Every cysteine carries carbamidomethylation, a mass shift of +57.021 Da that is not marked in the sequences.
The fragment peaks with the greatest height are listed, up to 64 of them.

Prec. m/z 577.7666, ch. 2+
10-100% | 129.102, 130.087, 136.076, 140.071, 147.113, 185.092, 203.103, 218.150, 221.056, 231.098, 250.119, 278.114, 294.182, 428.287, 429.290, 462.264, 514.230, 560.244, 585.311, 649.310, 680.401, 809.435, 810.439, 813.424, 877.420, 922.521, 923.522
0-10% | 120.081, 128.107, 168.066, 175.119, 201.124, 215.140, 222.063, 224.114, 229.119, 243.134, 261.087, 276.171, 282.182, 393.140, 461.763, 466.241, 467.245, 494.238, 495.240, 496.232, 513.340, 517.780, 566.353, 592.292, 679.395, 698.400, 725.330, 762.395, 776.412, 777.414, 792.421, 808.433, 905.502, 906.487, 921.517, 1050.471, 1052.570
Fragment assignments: 175.119 [y1+] | 592.292 [y5+] | 649.310 [y6+] | 762.395 [y7+] | 877.420 [y8+] | 278.114 [b2+] | 393.140 [b3+] | 585.311 [y6-CH4SO+] | 698.400 [y7-CH4SO+] | 813.424 [y8-CH4SO+] | 261.087 [b2-NH3+] | 250.119 [a2+] | 136.076 [imm Y]
Candidate sequences:
#1 NYDLGNGVM[+15.9949]R [probable, 90%]
PTMs: oxidation on M9; Monoisotopic mass: 1153.5186 Da; Error: +0.0 ppm; Explained intensity: 15%; Measured neutral mass: 1153.519 Da; Residues whose order the peaks leave open: N1-Y2, N6-M9

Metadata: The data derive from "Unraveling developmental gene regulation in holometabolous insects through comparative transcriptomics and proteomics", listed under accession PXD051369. Source species: Bombyx mori. Experimental condition: material: whole animal; time: egg, freshly laid (white); stage: egg. Protease used: trypsin. Instrument: Orbitrap Exploris 480, HCD.